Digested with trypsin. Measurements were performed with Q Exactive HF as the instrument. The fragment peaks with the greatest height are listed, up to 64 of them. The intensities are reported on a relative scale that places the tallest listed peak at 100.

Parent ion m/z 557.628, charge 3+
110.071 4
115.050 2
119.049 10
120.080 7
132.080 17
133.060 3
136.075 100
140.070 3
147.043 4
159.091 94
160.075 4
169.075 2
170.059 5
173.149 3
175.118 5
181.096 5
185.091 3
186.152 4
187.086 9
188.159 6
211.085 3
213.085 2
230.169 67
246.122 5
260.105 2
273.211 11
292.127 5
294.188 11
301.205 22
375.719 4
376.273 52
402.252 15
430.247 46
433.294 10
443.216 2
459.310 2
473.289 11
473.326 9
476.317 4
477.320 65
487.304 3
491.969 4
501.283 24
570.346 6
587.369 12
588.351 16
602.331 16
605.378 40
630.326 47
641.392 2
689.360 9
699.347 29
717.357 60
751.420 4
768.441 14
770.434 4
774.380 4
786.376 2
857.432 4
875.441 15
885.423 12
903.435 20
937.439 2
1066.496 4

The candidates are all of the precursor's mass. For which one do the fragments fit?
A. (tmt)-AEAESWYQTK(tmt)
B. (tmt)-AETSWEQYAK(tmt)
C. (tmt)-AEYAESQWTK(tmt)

Choose A, (tmt)-AEAESWYQTK(tmt). b and y ions with a match: 11 for A, 3 for B and 4 for C.

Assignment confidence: secure, 99%
Peak annotations: 136.075 [imm(Y)]; 159.091 [imm(W)]; 230.169 [intact tag]; 477.320 [y2]; 717.357 [b5]; 376.273 [y1]; 630.326 [b4]; 430.247 [b2]; 605.378 [y3]; 699.347 [b5-H2O]; 501.283 [b3]; 301.205 [b1]; 903.435 [b6]; 602.331 [a4]; 588.351 [y3-NH3]; 402.252 [a2]; 875.441 [a6]; 768.441 [y4]; 885.423 [b6-H2O]; 587.369 [y3-H2O]; 273.211 [a1]; 294.188 [y3-H2O 2+]; 473.289 [a3]; 689.360 [a5]; 292.127 [internal YQ]; 375.719 [y4-H2O 2+]; 1066.496 [b7]; 751.420 [y4-NH3]; 459.310 [y2-H2O]